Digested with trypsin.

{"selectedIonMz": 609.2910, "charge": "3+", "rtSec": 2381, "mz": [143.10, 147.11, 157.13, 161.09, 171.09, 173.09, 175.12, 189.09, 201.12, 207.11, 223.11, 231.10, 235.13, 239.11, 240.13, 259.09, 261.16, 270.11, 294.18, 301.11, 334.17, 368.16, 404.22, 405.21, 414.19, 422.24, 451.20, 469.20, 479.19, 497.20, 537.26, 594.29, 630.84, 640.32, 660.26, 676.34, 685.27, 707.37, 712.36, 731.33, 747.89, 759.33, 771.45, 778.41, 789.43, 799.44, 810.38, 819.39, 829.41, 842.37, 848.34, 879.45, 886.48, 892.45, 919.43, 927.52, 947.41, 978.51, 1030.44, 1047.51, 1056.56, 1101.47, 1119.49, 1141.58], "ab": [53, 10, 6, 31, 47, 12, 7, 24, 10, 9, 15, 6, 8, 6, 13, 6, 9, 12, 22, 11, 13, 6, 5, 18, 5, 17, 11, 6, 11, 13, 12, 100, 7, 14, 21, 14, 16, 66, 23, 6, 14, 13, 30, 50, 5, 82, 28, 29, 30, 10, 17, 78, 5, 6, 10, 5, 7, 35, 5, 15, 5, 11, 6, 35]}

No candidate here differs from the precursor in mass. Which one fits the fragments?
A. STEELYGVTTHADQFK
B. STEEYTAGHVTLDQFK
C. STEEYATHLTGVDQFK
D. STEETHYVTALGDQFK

It is D, STEETHYVTALGDQFK. b and y ion matches: 6 for A, 6 for B, 6 for C and 16 for D.

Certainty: near certain, 99%
Interpreted peaks: 147.11 (y1 +K); 294.18 (y2 +F); 422.24 (y3 +Q); 537.26 (y4 +D); 594.29 (y5 +G); 707.37 (y6 +L); 778.41 (y7 +A); 879.45 (y8 +T); 978.51 (y9 +V); 1141.58 (y10 +Y); 819.39 (y14²⁺); 189.09 (b2 +ST); 685.27 (b6); 848.34 (b7 +Y); 947.41 (b8 +V); 1119.49 (b10 +TA); 404.22 (y3-H2O); 405.21 (y3-NH3); 810.38 (y14-H2O²⁺); 1030.44 (b9-H2O); 1101.47 (b10-H2O); 161.09 (a2); 201.12 (internal-VT); 231.10 (internal-TE); 239.11 (internal-TH); 259.09 (internal-EE); 301.11 (internal-GDQ); 368.16 (internal-ETH); 414.19 (internal-LGDQ); 497.20 (internal-EETH)